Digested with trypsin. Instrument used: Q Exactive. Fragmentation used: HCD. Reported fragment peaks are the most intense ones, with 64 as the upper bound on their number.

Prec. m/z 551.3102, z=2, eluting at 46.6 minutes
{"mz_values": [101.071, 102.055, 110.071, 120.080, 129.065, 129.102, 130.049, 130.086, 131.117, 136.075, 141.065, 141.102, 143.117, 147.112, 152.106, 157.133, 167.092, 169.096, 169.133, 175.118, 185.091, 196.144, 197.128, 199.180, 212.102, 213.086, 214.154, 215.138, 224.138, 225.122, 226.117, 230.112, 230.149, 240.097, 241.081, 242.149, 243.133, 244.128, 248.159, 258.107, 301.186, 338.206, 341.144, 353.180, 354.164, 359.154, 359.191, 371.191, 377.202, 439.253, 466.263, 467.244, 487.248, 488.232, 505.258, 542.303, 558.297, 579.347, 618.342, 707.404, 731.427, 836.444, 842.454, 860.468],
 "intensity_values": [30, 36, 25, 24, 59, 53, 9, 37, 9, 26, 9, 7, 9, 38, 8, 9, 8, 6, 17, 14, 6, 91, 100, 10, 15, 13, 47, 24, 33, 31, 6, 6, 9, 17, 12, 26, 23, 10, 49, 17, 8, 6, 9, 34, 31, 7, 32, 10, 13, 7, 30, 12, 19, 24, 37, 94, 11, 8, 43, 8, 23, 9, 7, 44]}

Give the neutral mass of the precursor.
1100.606 Da, i.e. (m/z − 1.00728) × 2.

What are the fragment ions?
147.112 (y1), 248.159 (y2), 377.202 (y3), 505.258 (y4), 618.342 (y5), 731.427 (y6), 860.468 (y7), 242.149 (b2), 371.191 (b3), 129.102 (y1-H2O), 130.086 (y1-NH3), 230.149 (y2-H2O), 359.191 (y3-H2O), 487.248 (y4-H2O), 488.232 (y4-NH3), 244.128 (y4-H2O++), 842.454 (y7-H2O), 224.138 (b2-H2O), 225.122 (b2-NH3), 353.180 (b3-H2O), 354.164 (b3-NH3), 466.263 (b4-H2O), 467.244 (b4-NH3), 579.347 (b5-H2O), 707.404 (b6-H2O), 836.444 (b7-H2O), 101.071 (a1), 214.154 (a2), 542.303 (precursor-H2O++), 215.138 (internal IE-CO), 230.112 (internal QE-CO), 240.097 (internal QE-H2O), 243.133 (internal IE), 258.107 (internal QE), 341.144 (internal QET-H2O), 359.154 (internal QET), 102.055 (immonium E)

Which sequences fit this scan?
QIELIQETK
Estimated confidence: 0.99
Next best: -

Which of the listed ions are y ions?
y1, y2, y3, y4, y5, y6 and y7.

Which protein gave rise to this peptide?
Tubulin-specific chaperone A (bma-tbca-1, A0A0H5S4J4), residues 61 to 69; it is shared, with other genes numbering 1.